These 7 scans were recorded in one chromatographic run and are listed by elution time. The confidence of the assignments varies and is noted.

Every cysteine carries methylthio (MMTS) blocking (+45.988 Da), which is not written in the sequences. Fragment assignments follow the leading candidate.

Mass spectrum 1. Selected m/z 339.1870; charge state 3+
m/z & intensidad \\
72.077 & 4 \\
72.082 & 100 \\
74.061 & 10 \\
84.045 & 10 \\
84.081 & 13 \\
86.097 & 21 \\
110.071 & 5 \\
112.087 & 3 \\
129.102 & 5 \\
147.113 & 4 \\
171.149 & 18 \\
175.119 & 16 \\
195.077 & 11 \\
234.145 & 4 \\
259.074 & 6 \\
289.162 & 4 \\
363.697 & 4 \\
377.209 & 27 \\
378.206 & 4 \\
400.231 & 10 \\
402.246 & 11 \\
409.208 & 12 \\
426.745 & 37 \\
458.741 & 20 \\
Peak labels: no assignments
Best candidate: no confident match

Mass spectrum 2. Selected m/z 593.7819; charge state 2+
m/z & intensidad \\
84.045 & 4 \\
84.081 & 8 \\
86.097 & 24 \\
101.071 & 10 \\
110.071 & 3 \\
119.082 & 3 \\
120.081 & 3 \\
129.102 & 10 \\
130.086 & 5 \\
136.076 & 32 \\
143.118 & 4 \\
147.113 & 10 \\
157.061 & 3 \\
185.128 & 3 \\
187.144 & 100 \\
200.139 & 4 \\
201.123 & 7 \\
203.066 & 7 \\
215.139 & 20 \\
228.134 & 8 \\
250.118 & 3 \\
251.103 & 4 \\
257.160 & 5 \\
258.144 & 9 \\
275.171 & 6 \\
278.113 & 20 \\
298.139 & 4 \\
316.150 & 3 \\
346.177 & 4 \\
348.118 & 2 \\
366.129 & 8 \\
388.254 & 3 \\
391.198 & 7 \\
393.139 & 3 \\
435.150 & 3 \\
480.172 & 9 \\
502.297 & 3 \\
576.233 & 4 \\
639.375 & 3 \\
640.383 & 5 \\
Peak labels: no assignments
Best candidate: unidentified

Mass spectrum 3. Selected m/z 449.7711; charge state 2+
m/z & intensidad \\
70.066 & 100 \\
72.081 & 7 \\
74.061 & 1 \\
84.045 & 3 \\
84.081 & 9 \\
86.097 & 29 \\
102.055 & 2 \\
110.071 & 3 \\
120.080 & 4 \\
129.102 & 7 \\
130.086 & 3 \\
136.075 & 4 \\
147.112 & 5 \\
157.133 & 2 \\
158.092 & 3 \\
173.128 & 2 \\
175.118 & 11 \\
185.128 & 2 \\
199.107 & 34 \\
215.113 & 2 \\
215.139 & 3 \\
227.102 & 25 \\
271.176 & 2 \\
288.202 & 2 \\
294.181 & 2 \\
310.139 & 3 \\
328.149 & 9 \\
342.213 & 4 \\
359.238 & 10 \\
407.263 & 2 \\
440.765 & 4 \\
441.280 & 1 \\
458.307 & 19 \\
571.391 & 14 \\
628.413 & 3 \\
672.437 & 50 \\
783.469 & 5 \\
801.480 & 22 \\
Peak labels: Imm-P (70.066); int. PE-CO (199.107); Imm-L/I (86.097); int. PE (227.102); y1 (175.118); y3 (359.238); prec-H2O(2+) (440.765); y3-NH3 (342.213); Imm-E-H2O (84.045); y1-NH3 (158.092); y2-NH3 (271.176); Imm-E (102.055); y2 (288.202); int. AL (185.128); int. AL-CO (157.133); a2 (173.128)
Best candidate: ISLPEALR
Reliability: 0.25

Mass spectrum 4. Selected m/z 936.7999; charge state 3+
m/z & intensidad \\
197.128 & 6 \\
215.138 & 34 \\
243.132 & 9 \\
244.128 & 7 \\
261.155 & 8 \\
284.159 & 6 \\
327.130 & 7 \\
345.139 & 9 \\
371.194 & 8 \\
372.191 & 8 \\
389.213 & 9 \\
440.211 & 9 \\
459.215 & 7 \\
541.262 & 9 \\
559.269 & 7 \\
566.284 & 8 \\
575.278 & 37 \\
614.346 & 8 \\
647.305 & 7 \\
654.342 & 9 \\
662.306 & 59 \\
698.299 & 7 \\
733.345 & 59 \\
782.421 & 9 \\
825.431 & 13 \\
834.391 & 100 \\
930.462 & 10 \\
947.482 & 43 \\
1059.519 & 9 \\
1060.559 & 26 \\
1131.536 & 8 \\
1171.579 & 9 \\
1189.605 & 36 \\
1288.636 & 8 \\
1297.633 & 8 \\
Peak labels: no assignments
Best candidate: no confident match

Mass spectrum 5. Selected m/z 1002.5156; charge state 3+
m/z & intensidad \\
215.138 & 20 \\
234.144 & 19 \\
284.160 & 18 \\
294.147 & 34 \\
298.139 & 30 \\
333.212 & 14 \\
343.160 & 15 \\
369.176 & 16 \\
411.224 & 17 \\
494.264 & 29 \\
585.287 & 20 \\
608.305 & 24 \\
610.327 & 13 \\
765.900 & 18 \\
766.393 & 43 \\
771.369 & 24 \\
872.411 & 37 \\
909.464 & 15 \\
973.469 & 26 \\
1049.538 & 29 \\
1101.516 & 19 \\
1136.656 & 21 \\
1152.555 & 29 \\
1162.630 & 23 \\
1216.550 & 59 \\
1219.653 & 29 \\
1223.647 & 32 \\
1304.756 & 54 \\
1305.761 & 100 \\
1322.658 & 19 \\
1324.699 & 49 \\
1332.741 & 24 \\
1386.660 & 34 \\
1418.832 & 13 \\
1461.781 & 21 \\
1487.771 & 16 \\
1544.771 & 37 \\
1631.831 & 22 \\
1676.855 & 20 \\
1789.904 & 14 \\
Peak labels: no assignments
Best candidate: unassigned

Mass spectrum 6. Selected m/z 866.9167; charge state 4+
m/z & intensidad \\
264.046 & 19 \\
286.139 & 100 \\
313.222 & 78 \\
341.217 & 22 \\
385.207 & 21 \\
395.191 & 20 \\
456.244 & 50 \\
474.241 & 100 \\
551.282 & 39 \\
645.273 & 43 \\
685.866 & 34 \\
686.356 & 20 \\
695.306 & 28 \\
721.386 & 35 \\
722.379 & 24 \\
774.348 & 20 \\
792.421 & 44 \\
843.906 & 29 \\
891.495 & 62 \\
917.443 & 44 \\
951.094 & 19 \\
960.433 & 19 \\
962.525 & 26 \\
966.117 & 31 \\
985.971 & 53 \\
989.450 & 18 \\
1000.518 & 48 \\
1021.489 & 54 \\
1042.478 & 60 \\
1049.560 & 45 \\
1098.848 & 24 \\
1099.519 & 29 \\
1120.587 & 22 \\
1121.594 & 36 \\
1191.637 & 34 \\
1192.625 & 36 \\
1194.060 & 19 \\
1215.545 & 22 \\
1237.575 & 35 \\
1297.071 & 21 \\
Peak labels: no assignments
Best candidate: unknown

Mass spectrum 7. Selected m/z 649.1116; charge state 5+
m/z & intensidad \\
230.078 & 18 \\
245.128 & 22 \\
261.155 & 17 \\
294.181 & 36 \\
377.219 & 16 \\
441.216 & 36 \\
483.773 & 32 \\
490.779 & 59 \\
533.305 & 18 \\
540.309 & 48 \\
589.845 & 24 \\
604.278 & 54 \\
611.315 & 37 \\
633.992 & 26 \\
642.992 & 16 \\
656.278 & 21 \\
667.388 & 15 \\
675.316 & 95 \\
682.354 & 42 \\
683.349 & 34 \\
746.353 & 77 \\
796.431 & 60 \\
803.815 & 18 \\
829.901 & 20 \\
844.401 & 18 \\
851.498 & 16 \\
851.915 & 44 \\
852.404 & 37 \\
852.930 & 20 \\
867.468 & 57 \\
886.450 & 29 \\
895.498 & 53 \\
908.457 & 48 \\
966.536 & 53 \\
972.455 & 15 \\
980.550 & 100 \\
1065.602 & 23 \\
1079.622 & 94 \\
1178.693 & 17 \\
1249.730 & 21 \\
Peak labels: no assignments
Best candidate: not identified

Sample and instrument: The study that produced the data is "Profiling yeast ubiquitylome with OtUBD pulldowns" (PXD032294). The biological material was derived from Saccharomyces cerevisiae. The sample: material: whole cell lysate, affinity pulldown eluate; medium: YPD; time: mid-exponential phase. Protein cleavage by trypsin. The measurements were made on Q Exactive.